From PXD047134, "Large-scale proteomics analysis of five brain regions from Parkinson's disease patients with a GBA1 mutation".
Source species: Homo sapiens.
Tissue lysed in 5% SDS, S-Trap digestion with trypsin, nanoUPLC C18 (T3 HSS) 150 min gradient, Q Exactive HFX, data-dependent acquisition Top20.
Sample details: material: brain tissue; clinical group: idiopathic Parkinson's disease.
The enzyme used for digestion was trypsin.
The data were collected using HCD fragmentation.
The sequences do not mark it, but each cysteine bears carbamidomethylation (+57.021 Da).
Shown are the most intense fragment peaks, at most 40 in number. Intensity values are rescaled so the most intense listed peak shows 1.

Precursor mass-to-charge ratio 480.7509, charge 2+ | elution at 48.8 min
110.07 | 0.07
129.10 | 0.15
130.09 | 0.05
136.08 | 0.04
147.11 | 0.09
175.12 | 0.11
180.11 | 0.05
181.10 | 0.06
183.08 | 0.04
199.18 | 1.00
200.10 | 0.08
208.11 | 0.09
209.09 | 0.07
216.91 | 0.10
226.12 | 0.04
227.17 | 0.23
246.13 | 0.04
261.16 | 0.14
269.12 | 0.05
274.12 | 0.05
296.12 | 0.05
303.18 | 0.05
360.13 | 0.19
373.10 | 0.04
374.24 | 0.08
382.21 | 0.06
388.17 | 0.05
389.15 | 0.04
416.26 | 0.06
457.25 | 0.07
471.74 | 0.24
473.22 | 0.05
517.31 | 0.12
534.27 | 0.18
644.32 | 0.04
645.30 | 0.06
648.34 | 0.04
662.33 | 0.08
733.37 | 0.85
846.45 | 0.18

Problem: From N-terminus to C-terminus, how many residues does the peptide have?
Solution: 8 amino acid residues.

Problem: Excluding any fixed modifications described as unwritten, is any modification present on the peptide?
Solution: No.

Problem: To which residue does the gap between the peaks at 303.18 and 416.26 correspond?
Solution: Peak-to-peak difference 113.08; matches leucine or isoleucine (L/I), residue mass 113.08.

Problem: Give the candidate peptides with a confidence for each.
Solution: QPSMTLQR [very high, 99%]

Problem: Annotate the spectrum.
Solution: {"y_1": 175.12, "b_2-H2O": 208.11, "b_2-NH3": 209.09, "b_2": 226.12, "b_3-NH3": 296.12, "y_2": 303.18, "y_3": 416.26, "prec-H2O^2+": 471.74, "y_4": 517.31}
Another precursor seems to contribute: IIAQCLNK, charge 2, m/z 480.27; its peaks: y_1 147.11, b_2 227.17, y_2 261.16, y_3 374.24, y_4 534.27, y_5 662.33, y_6 733.37, y_7 846.45